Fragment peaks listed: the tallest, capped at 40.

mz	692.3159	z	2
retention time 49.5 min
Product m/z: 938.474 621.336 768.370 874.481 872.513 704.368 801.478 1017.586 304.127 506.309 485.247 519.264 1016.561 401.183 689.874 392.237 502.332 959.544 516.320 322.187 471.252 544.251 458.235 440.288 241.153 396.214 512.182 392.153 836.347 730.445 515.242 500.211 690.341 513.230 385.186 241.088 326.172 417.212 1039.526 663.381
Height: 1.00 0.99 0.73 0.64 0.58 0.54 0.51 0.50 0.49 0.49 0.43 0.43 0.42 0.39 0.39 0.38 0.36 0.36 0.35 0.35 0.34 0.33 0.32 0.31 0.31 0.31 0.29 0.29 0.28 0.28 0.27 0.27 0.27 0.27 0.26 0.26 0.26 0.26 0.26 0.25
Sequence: GDDGTGLM[Oxidation]DAIFR
Confidence: secure
Alternative assignments: none
Modified residues: oxidation on M8 | Precursor error: +2.6 ppm | Bonds covered: 6 of 12 | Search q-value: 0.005 | Observed mass: 1382.617 Da | Order taken from the database: G1-G4, G6-L7, A10-I11, F12-R13
Ions assigned: 322.187 (y2) | 506.309 (y4) | 621.336 (y5) | 704.368 (y6-CH4SO) | 768.370 (y6) | 874.481 (y8-CH4SO) | 938.474 (y8) | 1039.526 (y9)

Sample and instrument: Organism of origin: Arabidopsis thaliana. Recorded for this sample: extract: IgG bead affinity purification, in-gel tryptic digest. Enzyme: trypsin. Recorded on maXis.